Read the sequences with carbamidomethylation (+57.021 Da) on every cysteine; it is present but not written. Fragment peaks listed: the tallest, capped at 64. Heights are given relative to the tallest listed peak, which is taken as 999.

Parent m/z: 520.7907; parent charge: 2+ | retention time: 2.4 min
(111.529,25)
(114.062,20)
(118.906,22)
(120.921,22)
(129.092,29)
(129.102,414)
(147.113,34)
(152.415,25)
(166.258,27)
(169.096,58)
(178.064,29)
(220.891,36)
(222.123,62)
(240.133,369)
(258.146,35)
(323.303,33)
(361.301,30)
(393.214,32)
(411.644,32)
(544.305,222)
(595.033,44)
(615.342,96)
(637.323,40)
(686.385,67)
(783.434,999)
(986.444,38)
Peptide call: EKPAAPTAQK
Chance of being right: 99%
Formula: C45H77N13O15; Bond coverage: 5 of 9; Precursor neutral mass: 1039.567 Da; Residues the ladder does not order: E1-K2, P6-Q9
Annotation: y1-H2O 129.102 | y1 147.113 | int(PA) 169.096 | b2-H2O 240.133 | b2 258.146 | y5 544.305 | y6 615.342 | y7 686.385 | y8 783.434

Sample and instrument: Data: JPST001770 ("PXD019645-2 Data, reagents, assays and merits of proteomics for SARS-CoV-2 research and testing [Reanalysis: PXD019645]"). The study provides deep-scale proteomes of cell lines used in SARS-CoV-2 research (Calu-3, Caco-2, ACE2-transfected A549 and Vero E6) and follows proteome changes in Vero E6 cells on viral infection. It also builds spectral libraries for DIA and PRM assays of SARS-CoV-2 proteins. The proteins had been digested by trypsin. Analysis was carried out on Orbitrap Fusion Lumos.